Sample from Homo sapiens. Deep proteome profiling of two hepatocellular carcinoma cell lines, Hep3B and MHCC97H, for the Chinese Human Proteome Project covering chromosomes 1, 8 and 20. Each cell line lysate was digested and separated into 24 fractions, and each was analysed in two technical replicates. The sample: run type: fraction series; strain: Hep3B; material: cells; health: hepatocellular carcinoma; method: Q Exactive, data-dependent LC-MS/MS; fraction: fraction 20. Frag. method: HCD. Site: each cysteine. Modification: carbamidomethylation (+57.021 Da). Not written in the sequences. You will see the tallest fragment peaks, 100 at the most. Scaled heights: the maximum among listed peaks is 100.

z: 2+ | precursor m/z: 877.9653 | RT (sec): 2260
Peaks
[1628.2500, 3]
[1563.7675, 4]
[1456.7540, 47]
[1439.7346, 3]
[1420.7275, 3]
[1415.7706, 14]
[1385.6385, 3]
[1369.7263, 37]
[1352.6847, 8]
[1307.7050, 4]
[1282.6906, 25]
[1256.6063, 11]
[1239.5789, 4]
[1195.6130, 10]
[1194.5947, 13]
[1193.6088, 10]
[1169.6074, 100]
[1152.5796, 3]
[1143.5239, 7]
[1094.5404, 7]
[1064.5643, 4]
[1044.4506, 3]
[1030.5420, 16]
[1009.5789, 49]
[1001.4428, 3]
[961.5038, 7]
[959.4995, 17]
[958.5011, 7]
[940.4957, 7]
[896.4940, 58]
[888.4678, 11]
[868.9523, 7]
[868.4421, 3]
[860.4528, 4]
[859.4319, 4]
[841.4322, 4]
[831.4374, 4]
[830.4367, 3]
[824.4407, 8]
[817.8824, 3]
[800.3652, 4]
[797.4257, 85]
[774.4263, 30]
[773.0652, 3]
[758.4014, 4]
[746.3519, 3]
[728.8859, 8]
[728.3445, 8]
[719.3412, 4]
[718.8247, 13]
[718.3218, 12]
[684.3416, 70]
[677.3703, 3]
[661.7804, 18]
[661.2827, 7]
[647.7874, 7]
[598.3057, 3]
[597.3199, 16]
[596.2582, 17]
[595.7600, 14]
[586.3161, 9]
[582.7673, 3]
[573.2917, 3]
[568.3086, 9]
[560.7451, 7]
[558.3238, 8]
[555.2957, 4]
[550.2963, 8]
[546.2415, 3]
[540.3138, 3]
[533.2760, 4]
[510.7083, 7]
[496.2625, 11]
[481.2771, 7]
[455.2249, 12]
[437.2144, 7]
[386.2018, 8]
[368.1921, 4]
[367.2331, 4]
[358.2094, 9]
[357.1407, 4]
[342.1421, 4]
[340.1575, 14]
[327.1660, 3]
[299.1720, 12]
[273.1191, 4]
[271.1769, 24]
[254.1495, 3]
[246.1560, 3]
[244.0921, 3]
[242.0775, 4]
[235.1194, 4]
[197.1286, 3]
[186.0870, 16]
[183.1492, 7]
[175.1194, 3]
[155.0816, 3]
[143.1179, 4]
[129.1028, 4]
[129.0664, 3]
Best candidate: GAGLSSLCLVLSTRPHS
Estimated probability: 99%
Modified residues: only the fixed ones; Calculated monoisotopic mass: 1753.9145 Da; Precursor error: +0.9 ppm; Bond coverage: 12 of 16; Protein match: Putative hydrolase DDAH2 (DDAH2, O95865); Position in protein: 269-285; Residues the ladder does not order: G1-A2, S12-T13, P15-S17
Peaks accounted for: y10 = 1169.6074; y7 = 797.4257; y6 = 684.3416; y8 = 896.4940; y9 = 1009.5789; y13 = 1456.7540; y12 = 1369.7263; y11 = 1282.6906; a4 = 271.1769; b3 = 186.0870; y3 = 340.1575; b14 = 1415.7706; b4 = 299.1720; b6-H2O = 455.2249; y4 = 496.2625; b7-H2O = 568.3086; a5 = 358.2094; b7 = 586.3161; a7 = 558.3238; y12-NH3 = 1352.6847; b5 = 386.2018; y13 2+ = 728.8859; b8-H2O = 728.3445; b10 = 958.5011; precursor-H2O 2+ = 868.9523; b10-H2O = 940.4957; a9 = 831.4374; b5-H2O = 368.1921; b9 = 859.4319; int(PH) = 235.1194; b8 = 746.3519; y13-NH3 = 1439.7346; y10-NH3 = 1152.5796; b2 = 129.0664